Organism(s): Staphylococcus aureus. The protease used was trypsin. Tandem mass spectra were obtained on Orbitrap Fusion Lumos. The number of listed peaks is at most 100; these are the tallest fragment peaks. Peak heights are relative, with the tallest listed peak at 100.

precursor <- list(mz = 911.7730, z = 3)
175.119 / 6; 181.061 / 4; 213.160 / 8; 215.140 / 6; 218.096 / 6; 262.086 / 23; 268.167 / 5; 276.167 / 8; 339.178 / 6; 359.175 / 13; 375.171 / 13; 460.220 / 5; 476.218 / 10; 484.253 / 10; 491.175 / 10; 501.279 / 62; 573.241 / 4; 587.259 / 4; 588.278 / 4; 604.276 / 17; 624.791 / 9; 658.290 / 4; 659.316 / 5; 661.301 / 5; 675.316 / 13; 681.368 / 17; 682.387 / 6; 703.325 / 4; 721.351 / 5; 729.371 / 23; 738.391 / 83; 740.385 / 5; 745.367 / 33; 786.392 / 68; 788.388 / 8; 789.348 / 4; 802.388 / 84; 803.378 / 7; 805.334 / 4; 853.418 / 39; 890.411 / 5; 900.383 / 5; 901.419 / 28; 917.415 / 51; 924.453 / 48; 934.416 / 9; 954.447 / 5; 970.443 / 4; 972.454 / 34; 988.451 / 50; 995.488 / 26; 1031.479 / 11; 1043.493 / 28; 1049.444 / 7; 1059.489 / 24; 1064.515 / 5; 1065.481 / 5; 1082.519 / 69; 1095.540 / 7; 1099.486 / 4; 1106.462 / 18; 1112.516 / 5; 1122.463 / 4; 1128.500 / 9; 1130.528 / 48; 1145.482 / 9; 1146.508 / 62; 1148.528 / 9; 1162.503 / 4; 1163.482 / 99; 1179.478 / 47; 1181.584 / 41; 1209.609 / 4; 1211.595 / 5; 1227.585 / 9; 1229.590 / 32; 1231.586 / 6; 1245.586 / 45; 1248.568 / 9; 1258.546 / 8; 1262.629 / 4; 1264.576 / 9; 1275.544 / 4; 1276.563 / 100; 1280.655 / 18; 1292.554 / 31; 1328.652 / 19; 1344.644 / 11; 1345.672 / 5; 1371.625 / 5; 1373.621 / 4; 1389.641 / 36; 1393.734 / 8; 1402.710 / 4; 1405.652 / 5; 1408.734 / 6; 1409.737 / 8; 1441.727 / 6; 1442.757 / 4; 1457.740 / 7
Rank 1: NM(+15.99)ITGAAQMDGGILVVSAADGPM(+15.99)PQTR (secure)
PTMs: oxidation on M2 and oxidation on M23
Formula: C112H189N33O40S3
Error: +1.5 ppm
Bond coverage: 21 of 26
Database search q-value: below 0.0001
From protein: Elongation factor Tu (tuf, P64028)
Neutral mass: 2732.297 Da
Fragment ions: 175.119 is y1, 213.160 is int(LV), 215.140 is int(IT), 262.086 is b2, 276.167 is y2, 375.171 is b3, 476.218 is b4, 484.253 is y4-NH3, 501.279 is y4, 604.276 is b6, 658.290 is b7-NH3, 675.316 is b7, 681.368 is y6-CH4SO, 729.371 is y14^2, 738.391 is y7-CH4SO, 745.367 is y6, 802.388 is y7, 803.378 is b8, 853.418 is y8-CH4SO, 900.383 is y8-NH3, 917.415 is y8, 924.453 is y9-CH4SO, 934.416 is b9, 970.443 is y9-H2O, 988.451 is y9, 995.488 is y10-CH4SO, 1049.444 is b10, 1059.489 is y10, 1082.519 is y11-CH4SO, 1099.486 is b12-CH4SO, 1106.462 is b11, 1128.500 is y11-H2O, 1145.482 is b12-H2O, 1163.482 is b12, 1181.584 is y12-CH4SO, 1227.585 is y12-H2O, 1245.586 is y12, 1248.568 is a13, 1258.546 is b13-H2O, 1276.563 is b13, 1280.655 is y13-CH4SO, 1344.644 is y13, 1389.641 is b14, 1457.740 is y14